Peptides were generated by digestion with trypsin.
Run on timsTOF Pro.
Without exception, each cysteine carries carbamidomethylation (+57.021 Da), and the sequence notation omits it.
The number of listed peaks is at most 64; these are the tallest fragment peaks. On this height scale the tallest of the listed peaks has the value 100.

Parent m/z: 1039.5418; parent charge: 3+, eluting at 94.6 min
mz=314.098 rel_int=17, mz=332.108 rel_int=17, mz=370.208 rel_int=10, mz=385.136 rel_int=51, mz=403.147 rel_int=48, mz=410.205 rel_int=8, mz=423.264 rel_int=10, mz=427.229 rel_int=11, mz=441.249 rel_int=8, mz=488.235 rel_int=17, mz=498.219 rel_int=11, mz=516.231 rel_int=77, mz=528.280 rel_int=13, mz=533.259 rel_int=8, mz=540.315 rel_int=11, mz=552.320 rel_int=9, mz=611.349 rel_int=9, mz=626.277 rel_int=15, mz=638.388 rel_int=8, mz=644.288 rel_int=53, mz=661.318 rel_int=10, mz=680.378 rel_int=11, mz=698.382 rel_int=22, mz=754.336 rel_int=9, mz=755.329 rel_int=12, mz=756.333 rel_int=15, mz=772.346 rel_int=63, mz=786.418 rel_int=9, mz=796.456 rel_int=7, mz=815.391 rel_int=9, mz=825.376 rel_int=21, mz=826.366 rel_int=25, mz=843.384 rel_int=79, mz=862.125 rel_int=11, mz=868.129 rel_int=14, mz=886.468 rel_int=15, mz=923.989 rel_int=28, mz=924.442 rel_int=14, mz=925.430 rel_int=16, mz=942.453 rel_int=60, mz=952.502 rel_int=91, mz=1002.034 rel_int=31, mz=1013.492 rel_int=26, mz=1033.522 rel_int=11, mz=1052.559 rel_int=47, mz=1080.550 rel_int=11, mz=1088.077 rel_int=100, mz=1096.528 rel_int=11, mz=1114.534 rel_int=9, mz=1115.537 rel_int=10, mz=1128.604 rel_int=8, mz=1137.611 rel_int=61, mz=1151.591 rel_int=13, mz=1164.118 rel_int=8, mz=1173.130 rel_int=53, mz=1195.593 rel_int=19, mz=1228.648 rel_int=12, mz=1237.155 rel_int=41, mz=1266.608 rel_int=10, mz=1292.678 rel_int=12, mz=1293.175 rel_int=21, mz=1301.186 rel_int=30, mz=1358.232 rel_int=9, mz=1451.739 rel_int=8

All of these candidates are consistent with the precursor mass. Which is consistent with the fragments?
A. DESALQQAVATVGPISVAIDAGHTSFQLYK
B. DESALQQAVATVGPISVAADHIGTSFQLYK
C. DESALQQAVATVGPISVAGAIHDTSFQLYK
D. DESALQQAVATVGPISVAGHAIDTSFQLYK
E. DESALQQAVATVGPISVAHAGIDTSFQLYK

Final answer: A, DESALQQAVATVGPISVAIDAGHTSFQLYK. The matched b and y ions number 24 for A, 21 for B, 21 for C, 21 for D and 21 for E.

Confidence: very high, 99%
Fragment annotation: 1088.077: y21^2; 952.502: y18^2; 843.384: b8; 516.231: b5; 772.346: b7; 1137.611: y22^2; 942.453: b9; 1173.130: y23^2; 644.288: b6; 385.136: b4-H2O; 403.147: b4; 1052.559: y20^2; 1237.155: y24^2; 1002.034: y19^2; 1301.186: y25^2; 923.989: y17^2; 1013.492: b10; 826.366: b8-NH3; 698.382: y5; 1293.175: y25-NH3^2+i; 825.376: b8-H2O; 1195.593: b12-H2O; 488.235: a5; 314.098: b3-H2O; 332.108: b3; 925.430: b9-NH3; 626.277: b6-H2O; 886.468: y7; 924.442: b9-H2O; 1151.591: y10; 755.329: b7-NH3; 1292.678: y25-NH3^2; 1228.648: y24-NH3^2; 1080.550: y9; 1033.522: precursor-H2O^3; 427.229: internal-QQAV; 1096.528: b11-H2O; 498.219: b5-H2O; 1266.608: y11; 423.264: y3; 370.208: internal-LQQ; 1115.537: b11+i; 815.391: a8; 1114.534: b11; 754.336: b7-H2O; 441.249: internal-ALQQ; 1164.118: y23-H2O^2; 1128.604: y22-H2O^2